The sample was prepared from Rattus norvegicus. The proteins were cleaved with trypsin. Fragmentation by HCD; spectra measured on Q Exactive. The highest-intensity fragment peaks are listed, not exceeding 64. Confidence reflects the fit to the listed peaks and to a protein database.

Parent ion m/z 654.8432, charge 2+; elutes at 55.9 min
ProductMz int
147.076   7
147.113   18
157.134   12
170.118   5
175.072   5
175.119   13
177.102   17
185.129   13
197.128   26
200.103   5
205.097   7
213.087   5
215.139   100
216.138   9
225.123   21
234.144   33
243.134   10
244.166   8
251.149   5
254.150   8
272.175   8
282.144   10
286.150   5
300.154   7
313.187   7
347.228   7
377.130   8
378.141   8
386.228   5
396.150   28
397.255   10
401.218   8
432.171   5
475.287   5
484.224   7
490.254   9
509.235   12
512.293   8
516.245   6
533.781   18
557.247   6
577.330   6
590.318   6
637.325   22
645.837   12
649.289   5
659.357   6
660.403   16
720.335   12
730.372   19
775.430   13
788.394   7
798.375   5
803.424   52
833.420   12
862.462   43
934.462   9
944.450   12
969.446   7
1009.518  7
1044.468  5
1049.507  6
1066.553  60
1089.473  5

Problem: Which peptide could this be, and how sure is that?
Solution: EIGFSDK[+57.0215]QISK
Conf.: very likely

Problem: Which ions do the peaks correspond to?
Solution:
147.113 → y1
234.144 → y2
347.228 → y3
475.287 → y4
660.403 → y5
775.430 → y6
862.462 → y7
1066.553 → y9
533.781 → y9^2
590.318 → y10^2
243.134 → b2
300.154 → b3
225.123 → b2-H2O
282.144 → b3-H2O
516.245 → b5-H2O
944.450 → b8-H2O
215.139 → a2
645.837 → p-H2O^2
177.102 → GF-CO internal
205.097 → GF internal

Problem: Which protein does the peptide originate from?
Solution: Carbamoyl-phosphate synthase [ammonia], mitochondrial (Cps1, P07756), residues 909 to 919.

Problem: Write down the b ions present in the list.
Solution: b2 and b3.